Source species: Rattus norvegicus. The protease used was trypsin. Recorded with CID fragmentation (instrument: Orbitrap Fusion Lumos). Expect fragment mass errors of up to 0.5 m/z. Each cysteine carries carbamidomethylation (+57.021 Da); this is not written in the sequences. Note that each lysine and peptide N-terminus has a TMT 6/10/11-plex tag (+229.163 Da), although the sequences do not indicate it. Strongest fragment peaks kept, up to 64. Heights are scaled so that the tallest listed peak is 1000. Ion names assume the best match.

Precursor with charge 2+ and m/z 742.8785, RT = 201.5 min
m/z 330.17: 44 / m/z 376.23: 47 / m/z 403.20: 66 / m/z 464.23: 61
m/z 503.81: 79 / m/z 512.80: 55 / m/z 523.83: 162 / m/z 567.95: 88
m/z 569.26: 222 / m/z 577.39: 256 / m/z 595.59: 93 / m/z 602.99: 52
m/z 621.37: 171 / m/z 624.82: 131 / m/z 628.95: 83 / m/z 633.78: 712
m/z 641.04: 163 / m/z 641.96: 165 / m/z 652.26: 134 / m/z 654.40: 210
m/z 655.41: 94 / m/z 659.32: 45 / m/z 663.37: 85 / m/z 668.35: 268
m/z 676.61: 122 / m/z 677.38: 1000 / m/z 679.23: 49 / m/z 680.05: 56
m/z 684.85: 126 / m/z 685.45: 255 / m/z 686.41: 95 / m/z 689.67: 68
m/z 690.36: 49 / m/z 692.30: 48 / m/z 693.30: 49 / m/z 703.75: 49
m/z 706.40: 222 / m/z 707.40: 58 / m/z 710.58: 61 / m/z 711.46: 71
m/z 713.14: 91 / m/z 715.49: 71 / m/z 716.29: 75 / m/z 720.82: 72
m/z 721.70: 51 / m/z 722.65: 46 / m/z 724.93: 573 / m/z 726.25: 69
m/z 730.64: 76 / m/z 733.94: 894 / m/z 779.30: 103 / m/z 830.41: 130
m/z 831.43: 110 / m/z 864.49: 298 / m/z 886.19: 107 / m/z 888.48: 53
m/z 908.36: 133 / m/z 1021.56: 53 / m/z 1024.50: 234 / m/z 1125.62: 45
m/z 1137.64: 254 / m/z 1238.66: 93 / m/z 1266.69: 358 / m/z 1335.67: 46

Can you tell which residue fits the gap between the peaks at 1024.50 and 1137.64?
The gap equals 113.14 and corresponds to leucine or isoleucine (L/I), which has a residue mass of 113.08.

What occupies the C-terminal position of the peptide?
Leucine or isoleucine (L/I).

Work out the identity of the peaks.
m/z 733.94: prec-H2O++
m/z 1266.69: b9+
m/z 864.49: b6+
m/z 577.39: b3+
m/z 1137.64: b8+
m/z 1024.50: b7+
m/z 706.40: b4+
m/z 621.37: y5+
m/z 908.36: y8+
m/z 779.30: y7+
m/z 1238.66: a9+
m/z 464.23: b2+
m/z 707.40: b4+ iso1
m/z 1021.56: y9+
m/z 1335.67: b10-H2O+
m/z 330.17: y3-H2O+

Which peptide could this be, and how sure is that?
#1 AYLEGTCLESL (0.99)